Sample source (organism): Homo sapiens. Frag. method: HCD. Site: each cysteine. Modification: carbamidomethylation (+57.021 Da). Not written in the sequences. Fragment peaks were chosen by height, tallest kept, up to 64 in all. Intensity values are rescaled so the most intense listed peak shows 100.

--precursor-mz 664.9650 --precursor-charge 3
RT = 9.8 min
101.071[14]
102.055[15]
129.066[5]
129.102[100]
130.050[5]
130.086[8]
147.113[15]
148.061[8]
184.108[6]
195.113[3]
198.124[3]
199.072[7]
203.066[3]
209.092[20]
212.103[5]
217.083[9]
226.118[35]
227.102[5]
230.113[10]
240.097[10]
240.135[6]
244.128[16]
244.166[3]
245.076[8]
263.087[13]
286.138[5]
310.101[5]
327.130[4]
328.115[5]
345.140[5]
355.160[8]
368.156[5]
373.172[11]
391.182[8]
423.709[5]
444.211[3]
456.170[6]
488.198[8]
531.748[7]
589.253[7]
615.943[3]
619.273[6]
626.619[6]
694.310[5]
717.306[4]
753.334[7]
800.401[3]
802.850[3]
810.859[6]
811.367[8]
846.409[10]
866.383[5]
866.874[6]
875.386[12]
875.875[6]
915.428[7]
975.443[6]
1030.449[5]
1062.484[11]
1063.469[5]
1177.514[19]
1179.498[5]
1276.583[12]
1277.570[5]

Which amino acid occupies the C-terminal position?
It is glutamate (E).

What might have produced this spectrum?
  DKEDTQVDSEARPMKDE, probability 99%

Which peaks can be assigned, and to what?
148.061 is y1, 263.087 is y2, 391.182 is y3, 619.273 is y5, 846.409 is y7, 423.709 is y7^2, 975.443 is y8, 1062.484 is y9, 531.748 is y9^2, 1177.514 is y10, 1276.583 is y11, 810.859 is y14^2, 875.386 is y15^2, 626.619 is y16^3, 244.128 is b2, 373.172 is b3, 488.198 is b4, 589.253 is b5, 717.306 is b6, 130.050 is y1-H2O, 245.076 is y2-H2O, 694.310 is y12-NH3^2, 866.383 is y15-H2O^2, 866.874 is y15-NH3^2, 226.118 is b2-H2O, 227.102 is b2-NH3, 355.160 is b3-H2O, 199.072 is internal-DT-H2O, 203.066 is internal-DS, 212.103 is internal-TQ-H2O, 217.083 is internal-DT, 230.113 is internal-TQ, 327.130 is internal-DTQ-H2O, 345.140 is internal-DTQ, 444.211 is internal-DTQV, 101.071 is immonium Q, 102.055 is immonium E, 811.367 is y14^2 13C